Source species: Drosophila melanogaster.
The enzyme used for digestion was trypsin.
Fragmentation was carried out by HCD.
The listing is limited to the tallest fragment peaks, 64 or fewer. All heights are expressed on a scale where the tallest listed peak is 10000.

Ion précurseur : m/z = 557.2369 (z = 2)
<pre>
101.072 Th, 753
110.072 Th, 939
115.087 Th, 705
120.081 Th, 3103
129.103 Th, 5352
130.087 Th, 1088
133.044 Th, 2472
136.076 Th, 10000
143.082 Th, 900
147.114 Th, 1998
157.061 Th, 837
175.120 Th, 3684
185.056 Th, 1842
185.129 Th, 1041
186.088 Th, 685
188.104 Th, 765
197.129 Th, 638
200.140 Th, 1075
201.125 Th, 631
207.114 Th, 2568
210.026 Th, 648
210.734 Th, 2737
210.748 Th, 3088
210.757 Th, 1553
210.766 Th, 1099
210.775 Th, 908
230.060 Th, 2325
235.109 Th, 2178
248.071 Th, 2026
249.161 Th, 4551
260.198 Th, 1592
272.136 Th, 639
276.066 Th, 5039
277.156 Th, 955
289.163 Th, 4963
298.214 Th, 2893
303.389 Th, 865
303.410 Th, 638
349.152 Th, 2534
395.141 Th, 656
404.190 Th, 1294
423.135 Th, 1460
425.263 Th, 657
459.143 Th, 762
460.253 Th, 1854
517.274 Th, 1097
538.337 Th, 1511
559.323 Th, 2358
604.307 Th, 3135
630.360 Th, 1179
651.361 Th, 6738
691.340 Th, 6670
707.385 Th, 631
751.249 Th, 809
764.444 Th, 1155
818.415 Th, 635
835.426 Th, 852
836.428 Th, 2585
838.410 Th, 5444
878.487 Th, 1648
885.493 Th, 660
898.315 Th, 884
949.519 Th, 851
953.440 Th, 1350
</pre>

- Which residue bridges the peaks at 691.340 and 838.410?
  The observed gap, 147.070, agrees with the residue mass of phenylalanine (F), 147.068.

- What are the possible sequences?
  1. C[+57.0215]DFSSIDNR - very high

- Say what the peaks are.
  imm F 120.081, a1 133.044, y1 175.120, a2 248.071, y2-17 272.136, b2 276.066, y2 289.163, a3 395.141, y3 404.190, b3 423.135, y4 517.274, y5 604.307, y6 691.340, y7 838.410, y8 953.440

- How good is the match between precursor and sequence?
  With a calculated m/z of 557.2351, the error comes to +3.2 ppm.